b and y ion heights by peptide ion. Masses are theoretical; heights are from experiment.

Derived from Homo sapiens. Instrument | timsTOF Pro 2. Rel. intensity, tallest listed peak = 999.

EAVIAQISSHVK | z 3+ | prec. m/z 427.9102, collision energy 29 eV
```
300.155,762 b3
435.246,584 y8++
470.272,437 y4
484.277,185 b5
557.304,999 y5
670.388,770 y6
798.447,141 y7
869.484,540 y8
```

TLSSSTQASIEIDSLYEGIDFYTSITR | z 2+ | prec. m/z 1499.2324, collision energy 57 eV
```
389.251,632 y3
476.283,612 y4
577.283,415 b6
577.330,367 y5
705.341,333 b7
740.394,326 y6
776.378,61 b8
863.411,578 b9
887.462,408 y7
976.495,598 b10
1002.489,999 y8
1105.537,251 b11
1172.595,279 y10
1218.621,442 b12
1301.637,245 y11
1464.701,245 y12
1533.764,394 b15
```

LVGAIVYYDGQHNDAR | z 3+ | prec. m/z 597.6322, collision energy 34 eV
```
238.117,276 y4++
246.156,412 y2
270.181,370 b3
341.218,285 b4
361.183,242 y3
399.186,531 y7++
454.302,344 b5
456.700,701 y8++
475.226,357 y4
538.231,553 y9++
612.285,272 y5
619.763,106 y10++
669.297,693 y11++
725.839,429 y12++
789.868,536 y14++
797.365,999 y7
839.403,353 y15++
912.392,489 y8
1075.455,349 y9
1238.518,315 y10
1337.587,251 y11
```

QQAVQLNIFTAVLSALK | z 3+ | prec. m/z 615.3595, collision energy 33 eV
```
257.124,561 b2
328.162,544 b3
418.266,618 y4
427.230,51 b4
475.289,909 y9++
531.350,999 y5
555.289,348 b5
630.419,892 y6
668.373,505 b6
701.456,370 y7
709.424,286 y13++
782.416,449 b7
802.503,230 y8
895.500,977 b8
949.572,421 y9
```

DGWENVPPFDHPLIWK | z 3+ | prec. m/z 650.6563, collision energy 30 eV
```
625.340,593 y10++
656.413,583 y5
701.289,999 b6
731.896,531 y12++
796.417,531 y13++
```

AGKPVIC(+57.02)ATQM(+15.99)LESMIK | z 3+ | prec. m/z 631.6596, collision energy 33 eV
```
260.197,202 y2
354.214,288 b4
363.702,478 b7++
391.237,159 y3
399.221,323 b8++
434.219,225 y7++
449.744,284 b9++
453.282,436 b5
478.269,355 y4
498.249,219 y8++
513.774,94 b10++
548.772,254 y9++
566.366,77 b6
584.291,173 y10++
587.291,277 b11++
607.312,565 y5
643.833,163 b12++
664.306,144 y11++
708.355,211 b13++
720.396,876 y6
720.848,244 y12++
726.397,986 b7
751.871,252 b14++
770.383,108 y13++
797.434,840 b8
818.909,196 y14++
867.431,999 y7
882.956,194 y15++
898.482,515 b9
911.467,244 y16++
995.490,613 y8
1026.540,104 b10
1096.538,417 y9
1167.575,311 y10
1173.575,119 b11
1286.660,106 b12
1327.605,106 y11
1440.690,44 y12
1636.811,46 y14
```

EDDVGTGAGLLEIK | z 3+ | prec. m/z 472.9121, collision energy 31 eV
```
372.237,430 y7++
389.239,653 y3
502.324,999 y4
516.194,256 b5
617.241,363 b6
802.321,198 b9
915.405,407 b10
1028.490,219 b11
1157.532,145 b12
```

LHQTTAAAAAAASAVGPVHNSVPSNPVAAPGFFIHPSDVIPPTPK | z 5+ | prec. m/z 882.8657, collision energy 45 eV
```
362.193,999 b7++
379.209,449 b3
433.230,700 b9++
442.266,449 y4
468.749,676 b10++
504.267,526 b11++
539.319,832 y5
539.786,508 b12++
581.304,664 b5
583.302,592 b13++
594.325,646 y11++
652.403,413 y6
668.354,251 b15++
723.378,371 b7
724.401,144 y13++
794.416,574 b8
826.446,449 y15++
863.455,772 b19++
865.453,449 b9
874.972,568 y16++
910.491,604 y17++
936.490,287 b10
946.009,497 y18++
995.543,694 y19++
1013.527,604 b22++
1044.070,275 y20++
1050.583,347 y10
1078.564,825 b12
1162.591,437 b25++
1187.642,341 y11
1286.184,485 y25++
```

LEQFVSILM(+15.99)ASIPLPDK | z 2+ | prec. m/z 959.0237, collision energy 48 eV
```
243.134,165 b2
359.193,438 y3
371.193,115 b3
472.277,246 y4
518.261,197 b4
569.329,999 y5
617.329,225 b5
682.413,241 y6
769.445,275 y7
817.445,134 b7
840.483,173 y8
930.529,186 b8
987.518,184 y9
1100.602,270 y10
1148.602,150 b10
1213.686,123 y11
1300.718,165 y12
1445.771,50 b13
```

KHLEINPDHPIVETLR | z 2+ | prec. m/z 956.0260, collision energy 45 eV
```
621.372,999 b5
735.415,470 b6
827.499,666 y7
947.495,627 b8
964.557,392 y8
1084.553,676 b9
1176.637,411 y10
1290.680,264 y11
1403.764,421 y12
```

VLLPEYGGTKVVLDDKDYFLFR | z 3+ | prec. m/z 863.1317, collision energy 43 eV
```
213.160,470 b2
326.244,325 b3
423.297,235 b4
552.280,619 y8++
582.340,316 y4
609.793,348 y9++
666.335,538 y10++
745.403,185 y5
800.435,221 b15++
829.445,384 b8
829.451,294 y13++
860.430,669 y6
864.483,484 b16++
879.975,303 y14++
908.486,307 y15++
921.996,307 b17++
936.996,999 y16++
988.525,240 y7
1018.528,307 y17++
1058.588,280 b10
1083.049,280 y18++
1103.552,335 y8
1131.576,850 y19++
1133.604,271 b20++
1188.118,375 y20++
1218.579,185 y9
1331.663,249 y10
1430.731,217 y11
1657.895,108 y13
```